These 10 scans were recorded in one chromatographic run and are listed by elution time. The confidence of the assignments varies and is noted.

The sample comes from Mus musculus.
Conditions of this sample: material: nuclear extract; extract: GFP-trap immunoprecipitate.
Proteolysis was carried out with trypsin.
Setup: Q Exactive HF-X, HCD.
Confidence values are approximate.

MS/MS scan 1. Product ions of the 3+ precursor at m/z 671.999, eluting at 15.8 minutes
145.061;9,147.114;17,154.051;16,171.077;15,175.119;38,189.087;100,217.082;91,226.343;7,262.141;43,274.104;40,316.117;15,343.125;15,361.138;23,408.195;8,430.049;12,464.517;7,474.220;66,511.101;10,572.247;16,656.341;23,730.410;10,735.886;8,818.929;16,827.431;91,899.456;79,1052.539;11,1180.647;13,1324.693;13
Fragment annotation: y1 = 147.114, y2 = 262.141, y3²⁺ = 189.087, y4 = 474.220, y6 = 730.410, y15²⁺ = 827.431, y17²⁺ = 899.456, b2 = 217.082, b3 = 274.104, b4 = 361.138, b4-H2O = 343.125, internal GS = 145.061
Assignment: SEGSPSPRQESAAKKPDDK (prob. 90%)
Precursor neutral mass: 2012.975 Da

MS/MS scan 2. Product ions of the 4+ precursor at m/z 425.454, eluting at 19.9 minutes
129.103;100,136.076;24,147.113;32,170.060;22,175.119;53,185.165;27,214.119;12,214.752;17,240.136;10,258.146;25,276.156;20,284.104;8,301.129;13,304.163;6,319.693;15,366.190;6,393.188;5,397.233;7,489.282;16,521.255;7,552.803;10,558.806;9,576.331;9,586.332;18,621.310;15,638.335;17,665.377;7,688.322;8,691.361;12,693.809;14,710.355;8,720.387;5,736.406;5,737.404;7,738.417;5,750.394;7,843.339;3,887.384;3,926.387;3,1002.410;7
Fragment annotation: y1 = 147.113, y2 = 276.156, y7 = 887.384, y8 = 1002.410, y12²⁺ = 693.809, b3 = 214.119, y1-H2O = 129.103, y2-H2O = 258.146
Assignment: GGVVNAAKDEHETDEK (prob. 90%)
From protein: U2 snRNP-associated SURP motif-containing protein (U2surp, Q6NV83); Residues: 138-153; Precursor neutral mass: 1697.787 Da

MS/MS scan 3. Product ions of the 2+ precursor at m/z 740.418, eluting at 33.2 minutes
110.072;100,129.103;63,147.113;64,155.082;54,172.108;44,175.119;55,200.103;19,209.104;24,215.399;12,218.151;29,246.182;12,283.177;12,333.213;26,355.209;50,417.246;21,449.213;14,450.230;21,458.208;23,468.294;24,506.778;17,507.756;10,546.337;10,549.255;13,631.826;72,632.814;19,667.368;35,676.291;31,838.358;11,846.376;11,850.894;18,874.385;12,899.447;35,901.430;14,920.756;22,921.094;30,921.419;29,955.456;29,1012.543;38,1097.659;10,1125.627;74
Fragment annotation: y1 = 147.113, y2 = 218.151, y3 = 355.209, y4 = 468.294, b8²⁺ = 450.230, b9 = 1012.543, b9²⁺ = 506.778, b10 = 1125.627, b12²⁺ = 667.368, y1-H2O = 129.103, internal HA = 209.104, H immonium = 110.072
Assignment: ERGDQTVLILHAK (prob. 98%)
From protein: Recombining binding protein suppressor of hairless (Rbpj, P31266); Residues: 68-80; Precursor neutral mass: 1478.821 Da

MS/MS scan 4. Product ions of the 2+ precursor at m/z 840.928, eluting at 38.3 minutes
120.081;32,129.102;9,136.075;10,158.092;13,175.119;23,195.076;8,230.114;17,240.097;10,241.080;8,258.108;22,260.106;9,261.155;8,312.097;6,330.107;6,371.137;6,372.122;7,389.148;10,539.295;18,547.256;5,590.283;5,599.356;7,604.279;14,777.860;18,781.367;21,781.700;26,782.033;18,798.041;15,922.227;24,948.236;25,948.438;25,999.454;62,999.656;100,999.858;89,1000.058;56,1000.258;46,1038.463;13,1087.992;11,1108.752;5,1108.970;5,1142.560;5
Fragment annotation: y2 = 261.155, y5 = 599.356, y10 = 1142.560, b5 = 539.295, b11²⁺ = 590.283, y1-H2O = 129.102
Assignment: GPRLDPDTETPQLNK (prob. 90%)
From protein: G2 and S phase-expressed protein 1 (Gtse1, Q8R080); Residues: 411-425; Precursor neutral mass: 1679.841 Da

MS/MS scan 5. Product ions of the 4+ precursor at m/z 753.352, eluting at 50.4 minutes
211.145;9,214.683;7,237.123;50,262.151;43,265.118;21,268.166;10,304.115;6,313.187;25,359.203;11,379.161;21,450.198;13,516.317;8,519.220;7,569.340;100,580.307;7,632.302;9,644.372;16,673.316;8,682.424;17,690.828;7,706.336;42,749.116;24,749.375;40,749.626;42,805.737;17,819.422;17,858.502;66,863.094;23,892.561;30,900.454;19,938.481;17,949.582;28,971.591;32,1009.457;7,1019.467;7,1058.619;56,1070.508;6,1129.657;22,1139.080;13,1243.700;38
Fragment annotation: y2 = 262.151, y6 = 706.336, y7 = 819.422, y9 = 1070.508, y11²⁺ = 690.828, y8-H2O = 938.481
Assignment: QTSEEKPKDSEELEYFNHISIEDSR (prob. 60%) / none of these (prob. 40%)
Precursor neutral mass: 3009.379 Da
Likely interfering peptide: QAILGDHPSSFRHDGYGSHGPLLPLPSR (4+, m/z 753.64): b3 = 313.187, y3 = 359.203, y5 = 569.340, y6 = 682.424, y8 = 892.561, y9 = 949.582

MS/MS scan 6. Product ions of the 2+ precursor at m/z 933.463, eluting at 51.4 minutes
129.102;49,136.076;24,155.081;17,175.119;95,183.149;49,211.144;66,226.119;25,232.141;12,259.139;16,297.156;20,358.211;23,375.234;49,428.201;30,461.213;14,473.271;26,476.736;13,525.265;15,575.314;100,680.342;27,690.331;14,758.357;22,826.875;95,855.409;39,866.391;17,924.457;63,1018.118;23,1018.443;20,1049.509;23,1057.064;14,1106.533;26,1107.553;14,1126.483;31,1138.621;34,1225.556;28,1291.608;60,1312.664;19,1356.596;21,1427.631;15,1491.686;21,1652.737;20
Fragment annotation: y1 = 175.119, y3 = 375.234, y5 = 575.314, b13 = 1291.608, b15 = 1491.686, y2-NH3 = 259.139, y3-NH3 = 358.211, y10-NH3 = 1138.621, parent-H2O²⁺ = 924.457
Assignment: SGFGGMSSPVIRDAEVTR (prob. 60%) / none of these (prob. 40%)
Precursor neutral mass: 1864.911 Da

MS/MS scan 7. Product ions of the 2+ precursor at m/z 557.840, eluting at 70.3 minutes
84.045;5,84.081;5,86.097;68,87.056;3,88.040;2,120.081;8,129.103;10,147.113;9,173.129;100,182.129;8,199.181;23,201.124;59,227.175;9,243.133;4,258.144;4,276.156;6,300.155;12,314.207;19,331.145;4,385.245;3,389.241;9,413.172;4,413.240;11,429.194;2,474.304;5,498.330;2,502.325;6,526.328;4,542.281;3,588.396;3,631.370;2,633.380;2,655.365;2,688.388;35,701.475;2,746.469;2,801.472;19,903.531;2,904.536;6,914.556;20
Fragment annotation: y1 = 147.113, y2 = 276.156, y3 = 389.241, y4 = 502.325, y5 = 631.370, y6 = 688.388, y7 = 801.472, y8 = 914.556, b2 = 201.124, b3 = 314.207, y1-H2O = 129.103, y2-H2O = 258.144, a2 = 173.129, internal IL-CO = 199.181, internal IL = 227.175, internal EI = 243.133, internal IGE = 300.155, internal LIGE = 413.240, E-H2O immonium = 84.045, K-NH3 immonium = 84.081, L/I immonium = 86.097
Assignment: SILIGEILEK (prob. 99%)
From protein: mRNA cap guanine-N(7) methyltransferase (Rnmt, Q9D0L8); Residues: 170-179; Precursor neutral mass: 1113.665 Da

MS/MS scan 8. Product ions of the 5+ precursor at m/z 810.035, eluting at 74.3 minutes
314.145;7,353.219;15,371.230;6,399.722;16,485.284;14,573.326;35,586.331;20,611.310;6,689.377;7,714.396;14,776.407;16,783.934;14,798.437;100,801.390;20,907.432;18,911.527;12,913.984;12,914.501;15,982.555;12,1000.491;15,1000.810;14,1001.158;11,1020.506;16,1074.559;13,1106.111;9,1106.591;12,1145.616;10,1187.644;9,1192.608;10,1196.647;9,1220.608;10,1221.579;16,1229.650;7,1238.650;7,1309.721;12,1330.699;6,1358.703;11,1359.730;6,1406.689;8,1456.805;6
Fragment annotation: y5 = 573.326, y7 = 798.437, y7²⁺ = 399.722, y8 = 911.527, y9 = 982.555, y10 = 1145.616, y12 = 1330.699, b4 = 371.230, b15²⁺ = 783.934, b22²⁺ = 1106.111, b23²⁺ = 1187.644, b26²⁺ = 1358.703, b4-H2O = 353.219, b24-NH3²⁺ = 1229.650, internal QGQ = 314.145
Assignment: GVTIPYRPKPSSSPVIFAGGQAYTIQGQYAIPQPDLTK (prob. 90%)
From protein: Isoform 2 of Poly(rC)-binding protein 2 (Pcbp2, Q61990-2); Residues: 173-210; Precursor neutral mass: 4045.139 Da

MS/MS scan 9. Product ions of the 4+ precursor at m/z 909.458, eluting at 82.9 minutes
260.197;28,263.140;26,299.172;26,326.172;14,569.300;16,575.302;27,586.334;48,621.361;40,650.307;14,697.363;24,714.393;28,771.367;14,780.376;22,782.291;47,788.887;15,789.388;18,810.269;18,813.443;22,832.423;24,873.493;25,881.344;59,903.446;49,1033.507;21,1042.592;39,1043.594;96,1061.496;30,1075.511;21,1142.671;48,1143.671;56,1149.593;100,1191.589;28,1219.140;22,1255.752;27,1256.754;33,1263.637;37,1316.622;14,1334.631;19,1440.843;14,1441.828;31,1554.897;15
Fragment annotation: y2 = 260.197, y21²⁺ = 1219.140, b9 = 1061.496, b11²⁺ = 650.307, b13²⁺ = 780.376, b13-H2O²⁺ = 771.367, a9 = 1033.507
Assignment: MLRTESDDLHTFLFEIRETTESLHGDISTLK (prob. 60%) / none of these (prob. 40%)
Precursor neutral mass: 3633.803 Da

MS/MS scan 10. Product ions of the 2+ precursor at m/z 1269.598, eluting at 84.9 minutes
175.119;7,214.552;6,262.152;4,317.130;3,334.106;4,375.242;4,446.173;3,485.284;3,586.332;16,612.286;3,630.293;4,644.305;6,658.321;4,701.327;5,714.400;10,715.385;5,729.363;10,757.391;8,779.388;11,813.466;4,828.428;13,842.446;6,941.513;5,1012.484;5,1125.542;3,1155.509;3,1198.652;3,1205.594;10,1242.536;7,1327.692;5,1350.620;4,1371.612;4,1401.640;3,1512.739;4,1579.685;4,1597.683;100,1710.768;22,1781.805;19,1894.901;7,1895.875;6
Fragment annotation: y1 = 175.119, y2 = 262.152, y3 = 375.242, y6 = 779.388, y10 = 1155.509, y11 = 1242.536, y14 = 1597.683, y15 = 1710.768, y16 = 1781.805, y17 = 1894.901, b6 = 644.305, b7 = 757.391, b8 = 828.428, b9 = 941.513, y14-H2O = 1579.685, internal GMQ = 317.130, internal DSM = 334.106, internal EGMQ = 446.173
Assignment: VVEGMQLALPEESSSSDSMWLSR (prob. 99%)
From protein: Cohesin subunit SA-2 (Stag2, O35638); Residues: 1084-1106; Precursor neutral mass: 2537.181 Da